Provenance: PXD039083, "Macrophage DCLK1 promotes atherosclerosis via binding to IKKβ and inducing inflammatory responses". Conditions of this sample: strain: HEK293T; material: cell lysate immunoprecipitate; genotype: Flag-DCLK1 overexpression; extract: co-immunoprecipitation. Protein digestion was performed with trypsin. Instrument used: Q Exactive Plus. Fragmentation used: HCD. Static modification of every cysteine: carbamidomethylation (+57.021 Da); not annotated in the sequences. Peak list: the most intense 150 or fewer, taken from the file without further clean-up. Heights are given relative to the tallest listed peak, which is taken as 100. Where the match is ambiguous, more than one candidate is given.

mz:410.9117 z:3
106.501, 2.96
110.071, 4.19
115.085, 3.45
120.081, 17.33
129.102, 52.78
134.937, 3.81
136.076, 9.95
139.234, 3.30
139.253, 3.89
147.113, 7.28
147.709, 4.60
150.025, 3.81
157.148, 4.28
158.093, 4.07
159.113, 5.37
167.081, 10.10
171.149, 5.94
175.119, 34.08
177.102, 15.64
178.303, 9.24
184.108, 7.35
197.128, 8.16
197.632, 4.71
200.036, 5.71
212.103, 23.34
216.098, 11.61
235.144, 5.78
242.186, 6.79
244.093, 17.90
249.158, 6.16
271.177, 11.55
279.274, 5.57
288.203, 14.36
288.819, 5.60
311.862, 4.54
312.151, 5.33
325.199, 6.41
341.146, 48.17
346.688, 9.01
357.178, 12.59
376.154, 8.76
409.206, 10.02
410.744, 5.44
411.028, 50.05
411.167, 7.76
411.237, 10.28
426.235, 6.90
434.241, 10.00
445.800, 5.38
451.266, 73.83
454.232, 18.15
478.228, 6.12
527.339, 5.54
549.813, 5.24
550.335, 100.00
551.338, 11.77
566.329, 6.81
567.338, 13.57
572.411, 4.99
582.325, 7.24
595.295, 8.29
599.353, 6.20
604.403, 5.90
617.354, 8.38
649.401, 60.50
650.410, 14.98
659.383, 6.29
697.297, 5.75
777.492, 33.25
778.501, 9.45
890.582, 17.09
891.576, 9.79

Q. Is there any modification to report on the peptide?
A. No.

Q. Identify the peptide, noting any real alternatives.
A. PNEIKVVYLR
How sure: confident
Other contenders: none found

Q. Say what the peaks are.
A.
m/z 175.119: y_1
m/z 288.203: y_2
m/z 451.266: y_3
m/z 550.335: y_4
m/z 649.401: y_5
m/z 777.492: y_6
m/z 890.582: y_7
m/z 445.800: y_7++
m/z 567.338: y_9++
m/z 212.103: b_2
m/z 341.146: b_3
m/z 454.232: b_4
m/z 582.325: b_5
m/z 158.093: y_1-NH3
m/z 271.177: y_2-NH3
m/z 434.241: y_3-NH3
m/z 184.108: a_2
m/z 426.235: a_4
m/z 216.098: NE-CO internal
m/z 242.186: IK internal
m/z 244.093: NE internal
m/z 357.178: NEI internal
m/z 136.076: Imm-Y
m/z 551.338: y_4 M+1
m/z 650.410: y_5 M+1
m/z 778.501: y_6 M+1

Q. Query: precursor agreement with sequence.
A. The m/z should be 410.9117 in theory, so the error is +0.1 ppm.

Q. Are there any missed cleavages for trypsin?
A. The peptide has 1, after K5.